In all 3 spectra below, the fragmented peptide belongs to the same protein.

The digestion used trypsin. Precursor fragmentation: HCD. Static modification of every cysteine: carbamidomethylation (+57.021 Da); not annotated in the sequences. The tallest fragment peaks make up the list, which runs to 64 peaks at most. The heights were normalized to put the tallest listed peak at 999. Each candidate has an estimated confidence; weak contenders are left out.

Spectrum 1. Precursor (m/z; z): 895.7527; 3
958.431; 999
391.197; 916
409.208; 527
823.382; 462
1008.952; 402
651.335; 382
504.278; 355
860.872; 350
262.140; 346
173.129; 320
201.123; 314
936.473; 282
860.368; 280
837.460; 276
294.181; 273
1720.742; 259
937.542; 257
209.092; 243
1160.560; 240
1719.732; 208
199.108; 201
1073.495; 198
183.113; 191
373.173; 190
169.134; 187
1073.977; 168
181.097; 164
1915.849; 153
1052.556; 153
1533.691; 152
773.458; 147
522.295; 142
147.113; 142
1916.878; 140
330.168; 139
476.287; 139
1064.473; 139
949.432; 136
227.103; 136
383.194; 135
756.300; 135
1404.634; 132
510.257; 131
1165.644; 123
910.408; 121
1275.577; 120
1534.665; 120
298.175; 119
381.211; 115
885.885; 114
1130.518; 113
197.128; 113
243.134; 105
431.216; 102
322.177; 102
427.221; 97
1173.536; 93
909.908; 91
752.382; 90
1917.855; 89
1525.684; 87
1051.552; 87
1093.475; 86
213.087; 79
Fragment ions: 147.113 y(1) +K | 262.140 y(2) +D | 651.335 y(5) +FIE | 823.382 y(7) +GD | 936.473 y(8) +L | 1160.560 y(10) +SH | 1275.577 y(11) +D | 1404.634 y(12) +E | 1533.691 y(13) +E | 1719.732 y(15) +GE | 860.368 y(15)++ | 909.908 y(16)++ +V | 1915.849 y(17) +P | 958.431 y(17)++ | 1008.952 y(18)++ +T | 1073.495 y(19)++ +E | 1173.536 y(21)++ +SL | 227.103 b(2) +EP | 427.221 b(4) +IS | 1525.684 b(14) | 373.173 y(3)-H2O | 949.432 y(17)-H2O++ | 1064.473 y(19)-H2O++ | 209.092 b(2)-H2O | 322.177 b(3)-H2O | 409.208 b(4)-H2O | 522.295 b(5)-H2O | 752.382 b(7)-H2O | 199.108 a(2) | 169.134 PV-CO internal | 173.129 IS-CO internal | 183.113 IS-H2O internal | 197.128 PV internal | 201.123 IS internal | 243.134 LE internal | 298.175 PIS internal | 330.168 SLE internal | 383.194 PVGE internal | 431.216 SLET internal | 860.872 y(15)++ 13C | 910.408 y(16)++ 13C | 1720.742 y(15) 13C
Candidates: {"EPISLETPVGEEEDSHLGDFIEDK": "99%"}

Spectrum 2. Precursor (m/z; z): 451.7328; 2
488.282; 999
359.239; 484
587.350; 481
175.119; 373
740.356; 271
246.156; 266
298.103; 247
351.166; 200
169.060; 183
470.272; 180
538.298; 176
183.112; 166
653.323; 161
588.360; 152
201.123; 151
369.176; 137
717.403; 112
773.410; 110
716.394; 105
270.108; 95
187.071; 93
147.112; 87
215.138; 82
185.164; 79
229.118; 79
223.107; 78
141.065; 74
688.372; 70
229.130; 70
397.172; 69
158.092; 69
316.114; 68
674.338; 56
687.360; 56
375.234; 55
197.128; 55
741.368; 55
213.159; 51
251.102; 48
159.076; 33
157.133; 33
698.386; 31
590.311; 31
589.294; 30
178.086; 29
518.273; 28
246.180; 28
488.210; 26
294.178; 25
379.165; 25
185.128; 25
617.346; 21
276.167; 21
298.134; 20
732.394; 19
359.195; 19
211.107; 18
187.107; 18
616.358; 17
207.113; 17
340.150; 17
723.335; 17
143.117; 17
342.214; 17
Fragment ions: 175.119 y(1) +R | 246.156 y(2) +A | 359.239 y(3) +I | 488.282 y(4) +E | 587.350 y(5) +V | 294.178 y(5)++ | 716.394 y(6) +E | 773.410 y(7) +G | 187.071 b(2) +EG | 316.114 b(3) +E | 158.092 y(1)-NH3 | 229.130 y(2)-NH3 | 342.214 y(3)-NH3 | 470.272 y(4)-H2O | 698.386 y(6)-H2O | 169.060 b(2)-H2O | 298.103 b(3)-H2O | 397.172 b(4)-H2O | 159.076 a(2) | 157.133 IA-CO internal | 185.128 IA internal | 201.123 EV-CO internal | 211.107 EV-H2O internal | 229.118 EV internal
Candidates: {"EGEVEIAR": "99%"}

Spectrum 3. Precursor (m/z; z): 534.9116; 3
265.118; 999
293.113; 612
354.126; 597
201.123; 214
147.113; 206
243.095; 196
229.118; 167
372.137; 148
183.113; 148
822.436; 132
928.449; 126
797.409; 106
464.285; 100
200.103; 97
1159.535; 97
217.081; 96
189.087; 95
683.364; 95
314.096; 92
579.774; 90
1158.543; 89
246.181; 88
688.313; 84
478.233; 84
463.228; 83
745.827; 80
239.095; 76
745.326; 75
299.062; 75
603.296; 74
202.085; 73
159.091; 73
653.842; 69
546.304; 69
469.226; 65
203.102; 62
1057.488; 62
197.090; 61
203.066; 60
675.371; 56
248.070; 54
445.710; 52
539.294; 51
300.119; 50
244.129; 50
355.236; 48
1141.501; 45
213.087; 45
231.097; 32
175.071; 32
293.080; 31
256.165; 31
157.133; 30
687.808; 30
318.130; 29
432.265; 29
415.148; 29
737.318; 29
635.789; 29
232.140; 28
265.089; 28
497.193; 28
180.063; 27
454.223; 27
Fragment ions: 147.113 y(1) +K | 246.181 y(2) +V | 432.265 y(3) +W | 546.304 y(4) +N | 683.364 y(5) +H | 797.409 y(6) +N | 928.449 y(7) +M | 1057.488 y(8) +E | 1158.543 y(9) +T | 579.774 y(9)++ | 687.808 y(11)++ +SE | 745.326 y(12)++ +D | 229.118 b(2) +LD | 1141.501 y(9)-NH3 | 635.789 y(10)-NH3++ | 201.123 a(2) | 300.119 SET-H2O internal | 318.130 SET internal | 497.193 MNHN internal | 159.091 Imm-W | 745.827 y(12)++ 13C
Candidates: {"LDSETEMNHNWVK": "99%"}

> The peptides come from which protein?
RNA polymerase sigma factor SigA (sigA, A0A150WRT7, Bdellovibrio bacteriovorus).

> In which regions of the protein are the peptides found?
EGEVEIAR (136-143), LDSETEMNHNWVK (343-355), EPISLETPVGEEEDSHLGDFIEDK (499-522).

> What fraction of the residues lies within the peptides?
7% of the protein: 45 of 609 residues.